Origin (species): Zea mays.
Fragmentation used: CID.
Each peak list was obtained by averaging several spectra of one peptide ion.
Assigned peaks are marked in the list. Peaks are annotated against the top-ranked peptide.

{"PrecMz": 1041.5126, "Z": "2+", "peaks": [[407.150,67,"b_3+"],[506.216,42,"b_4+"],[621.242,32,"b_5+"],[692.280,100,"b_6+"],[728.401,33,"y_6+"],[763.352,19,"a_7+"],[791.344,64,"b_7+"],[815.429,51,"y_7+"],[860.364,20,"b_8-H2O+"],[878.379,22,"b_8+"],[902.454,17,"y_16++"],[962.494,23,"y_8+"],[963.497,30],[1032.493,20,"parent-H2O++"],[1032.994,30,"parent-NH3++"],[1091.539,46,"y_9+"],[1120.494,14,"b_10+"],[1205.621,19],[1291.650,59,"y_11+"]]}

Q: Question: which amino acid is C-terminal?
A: K, lysine.

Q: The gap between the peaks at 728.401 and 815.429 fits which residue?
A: The step is 87.028; serine (S) has residue mass 87.032 and matches it.

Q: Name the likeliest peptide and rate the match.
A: DYQVDAVSLEFSPTFHVK
P(correct): 0.99

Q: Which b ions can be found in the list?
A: b3, b4, b5, b6, b7, b8 and b10.

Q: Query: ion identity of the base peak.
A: mz=692.280; ion=b_6+; description=the first 6 residues (DYQVDA), charge 1+

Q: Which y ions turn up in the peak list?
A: y6, y7, y8, y9, y11 and y16.